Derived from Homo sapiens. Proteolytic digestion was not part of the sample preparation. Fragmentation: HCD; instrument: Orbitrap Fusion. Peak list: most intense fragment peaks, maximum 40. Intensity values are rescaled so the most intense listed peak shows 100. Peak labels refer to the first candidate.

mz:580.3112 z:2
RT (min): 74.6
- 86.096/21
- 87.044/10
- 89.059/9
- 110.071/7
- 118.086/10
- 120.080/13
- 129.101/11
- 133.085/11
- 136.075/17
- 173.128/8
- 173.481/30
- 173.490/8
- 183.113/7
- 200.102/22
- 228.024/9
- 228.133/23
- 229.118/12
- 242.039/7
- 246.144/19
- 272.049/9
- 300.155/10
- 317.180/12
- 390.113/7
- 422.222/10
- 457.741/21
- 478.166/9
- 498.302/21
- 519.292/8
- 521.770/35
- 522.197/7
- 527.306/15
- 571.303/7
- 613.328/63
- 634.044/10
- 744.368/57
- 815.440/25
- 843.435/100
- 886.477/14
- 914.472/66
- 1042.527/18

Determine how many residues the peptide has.
Number of residues: 10.

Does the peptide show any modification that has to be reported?
No modifications to list.

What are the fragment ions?
118.086 (y1), 246.144 (y2), 317.180 (y3), 498.302 (b4), 613.328 (b5), 744.368 (b6), 843.435 (b7), 422.222 (b7^2), 914.472 (b8), 457.741 (b8^2), 1042.527 (b9), 521.770 (b9^2), 228.133 (y2-H2O), 229.118 (y2-NH3), 300.155 (y3-NH3), 815.440 (a7), 886.477 (a8), 571.303 (p-H2O^2), 200.102 (int AQ), 86.096 (Imm-L/I)

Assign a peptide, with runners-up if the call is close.
RLIDDMVAQV
Confidence in the match: 99%

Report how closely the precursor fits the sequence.
The mass error is +1.0 ppm, as the calculated m/z is 580.3106.